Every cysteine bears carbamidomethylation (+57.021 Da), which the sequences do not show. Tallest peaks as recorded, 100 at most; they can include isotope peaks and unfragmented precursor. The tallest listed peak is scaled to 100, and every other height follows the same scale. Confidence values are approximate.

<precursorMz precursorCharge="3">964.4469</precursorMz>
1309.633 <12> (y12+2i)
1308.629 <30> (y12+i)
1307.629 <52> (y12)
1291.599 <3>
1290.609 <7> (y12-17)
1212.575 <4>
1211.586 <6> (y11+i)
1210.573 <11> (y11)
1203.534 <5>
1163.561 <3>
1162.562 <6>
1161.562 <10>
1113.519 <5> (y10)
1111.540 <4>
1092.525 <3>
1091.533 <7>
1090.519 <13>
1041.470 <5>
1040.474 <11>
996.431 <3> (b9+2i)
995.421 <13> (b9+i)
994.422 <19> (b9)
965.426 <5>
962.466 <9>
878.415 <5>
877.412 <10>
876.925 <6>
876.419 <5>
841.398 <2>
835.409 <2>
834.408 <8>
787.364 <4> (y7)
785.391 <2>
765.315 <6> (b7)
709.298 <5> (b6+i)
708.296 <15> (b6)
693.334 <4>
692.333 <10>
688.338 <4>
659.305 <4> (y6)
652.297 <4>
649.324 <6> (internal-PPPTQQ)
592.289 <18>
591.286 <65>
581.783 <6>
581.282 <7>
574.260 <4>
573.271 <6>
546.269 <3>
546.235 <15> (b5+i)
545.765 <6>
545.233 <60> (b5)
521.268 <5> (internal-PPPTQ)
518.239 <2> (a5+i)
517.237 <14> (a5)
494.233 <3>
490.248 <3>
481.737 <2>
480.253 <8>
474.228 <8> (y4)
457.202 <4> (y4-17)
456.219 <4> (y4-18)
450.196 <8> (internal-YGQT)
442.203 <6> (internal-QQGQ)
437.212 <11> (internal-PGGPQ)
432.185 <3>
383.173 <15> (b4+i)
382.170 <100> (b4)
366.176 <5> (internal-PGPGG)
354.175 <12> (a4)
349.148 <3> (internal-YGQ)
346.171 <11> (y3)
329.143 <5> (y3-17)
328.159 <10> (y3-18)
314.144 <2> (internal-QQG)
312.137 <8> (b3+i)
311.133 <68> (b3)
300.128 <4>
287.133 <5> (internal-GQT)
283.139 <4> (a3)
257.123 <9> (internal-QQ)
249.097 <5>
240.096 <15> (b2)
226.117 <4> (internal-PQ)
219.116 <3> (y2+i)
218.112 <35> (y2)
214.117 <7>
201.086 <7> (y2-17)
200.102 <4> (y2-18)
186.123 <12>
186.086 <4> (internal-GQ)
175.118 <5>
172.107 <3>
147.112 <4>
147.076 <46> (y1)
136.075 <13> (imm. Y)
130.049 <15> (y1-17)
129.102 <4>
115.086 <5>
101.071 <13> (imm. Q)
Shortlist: {"[-17.0265]-QQAAYYGQTPGPGGPQPPPTQQGQQQAQ": "99%"}
PTMs: cyclisation to pyroglutamate on the N-terminus | Molecular formula: C125H183N37O43 | Calculated monoisotopic mass: 2890.3270 Da | Mass error: -2.8 ppm | Cleavages seen: 16 of 27 | Protein's organism: Homo sapiens | Measured neutral mass: 2890.319 Da

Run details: The sample material stems from Homo sapiens. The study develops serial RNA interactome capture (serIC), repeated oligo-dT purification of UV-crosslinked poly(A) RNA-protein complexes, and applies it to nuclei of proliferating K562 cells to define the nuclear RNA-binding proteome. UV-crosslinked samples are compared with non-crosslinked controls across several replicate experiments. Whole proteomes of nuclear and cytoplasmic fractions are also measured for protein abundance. Sample details: strain: K562; material: nuclei; treatment: UV crosslinking; dose: 0.4 J/cm2 UVC; extract: serial poly(A) RNA interactome capture; method: nanoLC-MS/MS Q Exactive Plus, data-dependent; fraction: strong anion exchange pH 11. The fragmentation method was HCD.